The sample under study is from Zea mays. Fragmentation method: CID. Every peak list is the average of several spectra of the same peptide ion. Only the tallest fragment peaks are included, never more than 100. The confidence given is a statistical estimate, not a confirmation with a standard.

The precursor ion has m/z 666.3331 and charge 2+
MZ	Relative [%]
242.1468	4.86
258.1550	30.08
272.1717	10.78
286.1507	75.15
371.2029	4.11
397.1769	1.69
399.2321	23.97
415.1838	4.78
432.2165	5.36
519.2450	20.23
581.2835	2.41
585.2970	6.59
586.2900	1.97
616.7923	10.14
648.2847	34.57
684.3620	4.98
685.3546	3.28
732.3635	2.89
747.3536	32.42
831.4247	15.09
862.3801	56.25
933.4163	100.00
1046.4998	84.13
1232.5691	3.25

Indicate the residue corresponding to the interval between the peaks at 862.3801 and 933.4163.
Observed 71.0362, residue mass 71.0371, matched to alanine (A).

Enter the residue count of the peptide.
It has 12 residues.

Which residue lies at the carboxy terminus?
Arginine (R).

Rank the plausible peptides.
VWIADVESGEAR
Probability correct: 0.99

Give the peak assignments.
a2 258.1550, b2 286.1507, internal-WIA 371.2029, b3 399.2321, y4-NH3 415.1838, y4 432.2165, y5 519.2450, b5 585.2970, b5 M+1 586.2900, y11++ 616.7923, y6 648.2847, b6 684.3620, b6 M+1 685.3546, y7 747.3536, y8 862.3801, y9 933.4163, y10 1046.4998, y11 1232.5691

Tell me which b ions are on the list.
b2, b3, b5 and b6.

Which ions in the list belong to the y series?
y4, y5, y6, y7, y8, y9, y10 and y11.

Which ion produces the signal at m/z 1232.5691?
The peak at m/z 1232.5691 comes from y11, that is, the last 11 residues (WIADVESGEAR), charge 1+.